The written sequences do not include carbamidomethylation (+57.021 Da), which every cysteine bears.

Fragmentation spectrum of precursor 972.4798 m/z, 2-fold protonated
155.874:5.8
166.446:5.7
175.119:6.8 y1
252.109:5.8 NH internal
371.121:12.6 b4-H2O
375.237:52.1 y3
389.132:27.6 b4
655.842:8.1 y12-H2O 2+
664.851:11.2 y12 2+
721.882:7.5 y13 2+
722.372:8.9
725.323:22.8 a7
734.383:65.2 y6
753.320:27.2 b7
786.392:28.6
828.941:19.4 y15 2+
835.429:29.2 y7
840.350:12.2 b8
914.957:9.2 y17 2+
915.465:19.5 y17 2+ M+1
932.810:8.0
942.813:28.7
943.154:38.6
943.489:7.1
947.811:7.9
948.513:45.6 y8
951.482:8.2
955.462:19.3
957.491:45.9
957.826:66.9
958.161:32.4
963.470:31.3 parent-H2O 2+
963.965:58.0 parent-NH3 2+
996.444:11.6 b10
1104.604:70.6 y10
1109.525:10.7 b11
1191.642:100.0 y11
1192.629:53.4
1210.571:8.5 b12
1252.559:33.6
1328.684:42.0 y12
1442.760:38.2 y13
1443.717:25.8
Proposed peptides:
#1 DGDTINHSGVLTPFDLSR: 0.99
PTMs: none
Mass error: +3.4 ppm
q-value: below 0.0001
Protein: Transcription termination/antitermination protein NusA (nusA, Q57AA2)
Taxon: Brucella abortus
Order taken from the database: G2-D3, G9-V10, P13-D15, L16-S17

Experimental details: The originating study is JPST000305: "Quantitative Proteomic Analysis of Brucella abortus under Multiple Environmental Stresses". Sample species: Brucella abortus. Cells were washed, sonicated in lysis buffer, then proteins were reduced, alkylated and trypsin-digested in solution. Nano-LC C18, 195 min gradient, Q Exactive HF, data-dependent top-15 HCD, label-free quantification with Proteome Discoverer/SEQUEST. Sample conditions: strain: 104-M; material: cells. The protease used was trypsin.